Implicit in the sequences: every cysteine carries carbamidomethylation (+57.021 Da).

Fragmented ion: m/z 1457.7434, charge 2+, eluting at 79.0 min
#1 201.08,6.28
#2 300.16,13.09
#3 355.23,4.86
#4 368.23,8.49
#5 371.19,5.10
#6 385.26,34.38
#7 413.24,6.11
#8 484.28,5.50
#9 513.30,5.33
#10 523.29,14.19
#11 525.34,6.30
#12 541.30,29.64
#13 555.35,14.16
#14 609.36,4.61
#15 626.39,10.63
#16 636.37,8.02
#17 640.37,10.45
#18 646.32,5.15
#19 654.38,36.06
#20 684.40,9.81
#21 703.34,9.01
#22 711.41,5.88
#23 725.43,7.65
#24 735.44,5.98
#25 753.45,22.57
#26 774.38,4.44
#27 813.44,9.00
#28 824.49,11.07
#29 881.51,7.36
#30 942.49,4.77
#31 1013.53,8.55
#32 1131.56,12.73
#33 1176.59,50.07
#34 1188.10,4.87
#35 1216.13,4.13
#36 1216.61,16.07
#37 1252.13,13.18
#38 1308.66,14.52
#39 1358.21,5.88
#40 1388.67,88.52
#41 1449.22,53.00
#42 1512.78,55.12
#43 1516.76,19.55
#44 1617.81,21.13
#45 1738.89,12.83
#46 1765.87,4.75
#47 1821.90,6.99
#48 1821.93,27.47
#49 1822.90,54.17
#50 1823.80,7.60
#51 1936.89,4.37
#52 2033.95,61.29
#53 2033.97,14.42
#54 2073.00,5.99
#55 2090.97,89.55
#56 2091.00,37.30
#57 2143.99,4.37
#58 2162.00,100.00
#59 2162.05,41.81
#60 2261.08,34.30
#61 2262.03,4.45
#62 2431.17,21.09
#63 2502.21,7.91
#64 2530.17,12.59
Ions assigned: 300.16 -> b3, 355.23 -> int. AVLA, 368.23 -> y3-NH3, 385.26 -> y3, 413.24 -> b4, 484.28 -> b5, 513.30 -> a6, 523.29 -> b6-H2O, 541.30 -> b6, 555.35 -> y5, 626.39 -> a7, 636.37 -> b7-H2O, 646.32 -> int. PDGFTK, 654.38 -> b7, 684.40 -> y6, 735.44 -> b8-H2O, 753.45 -> b8, 813.44 -> y7, 824.49 -> b9, 881.51 -> b10, 942.49 -> y8, 1013.53 -> y9, 1176.59 -> y10, 1388.67 -> y12, 1449.22 -> p-NH3^2+, 1516.76 -> y13, 1617.81 -> y14, 1738.89 -> b18, 1821.90 -> y16, 2033.97 -> y18, 2073.00 -> y19-H2O, 2091.00 -> y19, 2162.05 -> y20, 2431.17 -> b24
Likeliest peptide: EAVLAGLVAGPDGFTKPDYAEEEAVPLR (prob. 99%)
Mods: none | Chemical formula: C131H204N32O43 | Calculated monoisotopic mass: 2913.4760 Da | Mass error: -1.3 ppm | Share of listed intensity explained: 52% | Cleavages seen: 20 of 27 | Measured neutral mass: 2913.472 Da

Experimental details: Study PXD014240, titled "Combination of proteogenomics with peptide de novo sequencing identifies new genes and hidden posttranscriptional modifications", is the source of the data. The sample originates from Sordaria macrospora. Sample details: strain: R19027 (wild type); genotype: wild type; genome: PRJNA391581; material: mycelium; time: 7 days; medium: BMM liquid medium; method: trypsin digestion, pH 8. The proteins underwent trypsin digestion.